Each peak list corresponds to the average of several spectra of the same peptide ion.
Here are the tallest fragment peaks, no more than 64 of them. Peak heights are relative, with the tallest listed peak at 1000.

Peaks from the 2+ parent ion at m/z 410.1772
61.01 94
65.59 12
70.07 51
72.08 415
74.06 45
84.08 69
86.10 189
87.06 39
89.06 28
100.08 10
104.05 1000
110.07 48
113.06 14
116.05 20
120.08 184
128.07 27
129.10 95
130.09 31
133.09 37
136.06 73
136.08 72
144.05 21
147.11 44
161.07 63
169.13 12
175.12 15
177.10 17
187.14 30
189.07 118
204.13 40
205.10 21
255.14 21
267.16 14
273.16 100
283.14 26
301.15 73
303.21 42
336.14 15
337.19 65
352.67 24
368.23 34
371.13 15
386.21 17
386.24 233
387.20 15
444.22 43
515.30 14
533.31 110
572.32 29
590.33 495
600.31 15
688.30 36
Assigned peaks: 147.11: y1 +K; 204.13: y2 +G; 371.13: y3 +S(ph); 688.30: y6 +GFL; 189.07: b2 +MG; 336.14: b3 +F; 129.10: y1-H2O; 130.09: y1-NH3; 273.16: y3-H3PO4; 386.24: y4-H3PO4; 533.31: y5-H3PO4; 267.16: y5-H3PO4++; 590.33: y6-H3PO4; 161.07: a2; 177.10: int(GF-CO); 205.10: int(GF); 84.08: Imm-K-NH3; 86.10: Imm-L/I; 104.05: Imm-M; 120.08: Imm-F
Plausible peptides:
1. MGFLS(ph)GK (confident, 99%)
Backbone bonds with an ion: 6 of 6 | Stretches of unproven order: none

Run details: The sample comes from Escherichia coli. Precursor fragmentation: HCD.